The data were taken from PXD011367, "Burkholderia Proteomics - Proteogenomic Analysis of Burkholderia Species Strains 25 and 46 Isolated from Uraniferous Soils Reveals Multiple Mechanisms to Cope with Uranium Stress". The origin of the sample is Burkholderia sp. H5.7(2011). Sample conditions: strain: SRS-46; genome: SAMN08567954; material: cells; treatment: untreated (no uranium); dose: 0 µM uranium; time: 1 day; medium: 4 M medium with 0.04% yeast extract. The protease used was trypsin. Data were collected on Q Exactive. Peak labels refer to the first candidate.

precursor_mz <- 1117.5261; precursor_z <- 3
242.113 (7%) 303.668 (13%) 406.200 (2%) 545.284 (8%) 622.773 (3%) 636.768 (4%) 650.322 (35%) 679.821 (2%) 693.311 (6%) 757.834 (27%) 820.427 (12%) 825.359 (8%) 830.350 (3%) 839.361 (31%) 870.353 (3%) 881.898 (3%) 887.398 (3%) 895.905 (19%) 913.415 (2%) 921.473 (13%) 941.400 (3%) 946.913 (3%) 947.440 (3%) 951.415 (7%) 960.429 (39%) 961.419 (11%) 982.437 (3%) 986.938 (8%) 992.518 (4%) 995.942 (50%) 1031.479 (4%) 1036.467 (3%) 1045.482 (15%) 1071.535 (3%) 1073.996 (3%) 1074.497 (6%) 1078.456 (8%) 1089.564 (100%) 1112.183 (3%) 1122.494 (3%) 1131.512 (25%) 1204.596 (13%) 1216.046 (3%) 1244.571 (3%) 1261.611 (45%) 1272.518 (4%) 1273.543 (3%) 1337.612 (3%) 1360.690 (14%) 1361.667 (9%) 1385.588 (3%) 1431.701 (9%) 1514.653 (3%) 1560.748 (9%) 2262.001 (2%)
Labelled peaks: b3-H2O at 242.113, y4 at 406.200, y11++ at 545.284, b13++ at 636.768, y6 at 650.322, b14++ at 693.311, b15++ at 757.834, y8 at 820.427, b16-H2O++ at 830.350, b16++ at 839.361, b9 at 870.353, b17++ at 895.905, y9 at 921.473, b10 at 941.400, b18-H2O++ at 951.415, b18++ at 960.429, b19-H2O++ at 986.938, y10 at 992.518, b19++ at 995.942, b20-H2O++ at 1036.467, b20++ at 1045.482, b21++ at 1073.996, b21++ iso1 at 1074.497, b11 at 1078.456, y11 at 1089.564, b22-H2O++ at 1122.494, b22++ at 1131.512, y12 at 1204.596, y13-NH3 at 1244.571, y13 at 1261.611, b13 at 1272.518, y14 at 1360.690, y15 at 1431.701, b15 at 1514.653, y16 at 1560.748, b22 at 2262.001
First choice: STAEGETGHAHGHLEYLEAVGDPATGLPFGSSR
Confidence in the match: almost certain
Runners-up: none
Modified residues: none; Chemical formula: C144H216N42O51; Theoretical neutral mass: 3349.5600 Da; Explained intensity: 87%; Cleavages seen: 18 of 32; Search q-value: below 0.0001; Observed mass: 3349.556 Da; Order taken from the database: S1-H9, G12-H13, G26-L27, P28-F29, G30-R33